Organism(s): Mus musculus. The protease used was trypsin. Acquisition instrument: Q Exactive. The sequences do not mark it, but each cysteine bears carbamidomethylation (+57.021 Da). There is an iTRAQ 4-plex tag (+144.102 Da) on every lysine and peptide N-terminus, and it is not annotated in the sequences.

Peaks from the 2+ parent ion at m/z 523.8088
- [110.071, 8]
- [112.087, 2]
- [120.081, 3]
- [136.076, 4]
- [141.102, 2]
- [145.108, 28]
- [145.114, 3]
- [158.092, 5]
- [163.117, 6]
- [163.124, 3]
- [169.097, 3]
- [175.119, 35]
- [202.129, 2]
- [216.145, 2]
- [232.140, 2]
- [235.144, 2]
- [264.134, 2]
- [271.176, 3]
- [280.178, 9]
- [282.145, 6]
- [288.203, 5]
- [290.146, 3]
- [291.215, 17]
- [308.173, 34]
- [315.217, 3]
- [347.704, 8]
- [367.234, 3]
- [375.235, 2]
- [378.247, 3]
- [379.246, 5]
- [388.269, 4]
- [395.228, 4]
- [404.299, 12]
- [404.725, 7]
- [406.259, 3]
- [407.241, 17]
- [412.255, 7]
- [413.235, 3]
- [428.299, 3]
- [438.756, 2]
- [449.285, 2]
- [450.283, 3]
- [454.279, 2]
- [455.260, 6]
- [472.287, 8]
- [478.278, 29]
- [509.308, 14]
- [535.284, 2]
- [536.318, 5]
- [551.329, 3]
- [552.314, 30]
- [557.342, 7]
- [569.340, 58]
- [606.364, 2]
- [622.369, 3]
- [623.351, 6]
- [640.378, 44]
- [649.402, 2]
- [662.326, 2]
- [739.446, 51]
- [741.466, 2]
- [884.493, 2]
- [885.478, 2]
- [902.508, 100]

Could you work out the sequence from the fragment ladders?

The neutral mass of the precursor (m/z 523.8088, 2+) is 1045.603 Da.

y ions: C-terminus first, starting mass water plus a proton (19.018):
y1 175.119: +156.101 = R
y2 288.203: +113.084 = L/I
y3 375.235: +87.032 = S
y4 472.287: +97.052 = P
y5 569.340: +97.053 = P
y6 640.378: +71.038 = A
y7 739.446: +99.068 = V
From the last y ion up to MH+: 307.16 = Y with the terminal +144.10

b-ion ladder, read starting at the N-terminus, from a single proton (1.007):
b1 308.173: +307.166 = Y with the terminal +144.10
b2 407.241: +99.068 = V
b3 478.278: +71.037 = A

The match is YVAPPSLR (calculated mass 1045.604 Da). Telling L from I takes more than these masses.

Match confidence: high
Peaks accounted for:
- y1+, 175.119
- y2+, 288.203
- y3+, 375.235
- y4+, 472.287
- y5+, 569.340
- y6+, 640.378
- y7+, 739.446
- b1+, 308.173
- b2+, 407.241
- b3+, 478.278
- y1-NH3+, 158.092
- y2-NH3+, 271.176
- y4-H2O+, 454.279
- y4-NH3+, 455.260
- y5-H2O+, 551.329
- y5-NH3+, 552.314
- y6-H2O+, 622.369
- y6-NH3+, 623.351
- a1+, 280.178
- a2+, 379.246
- a3+, 450.283
- AP-CO internal, 141.102
- AP internal, 169.097
- PPS-H2O internal, 264.134
- PPS internal, 282.145
- PPSL internal, 395.228
- immonium R-NH3, 112.087
- immonium Y, 136.076
- whole tag, 145.108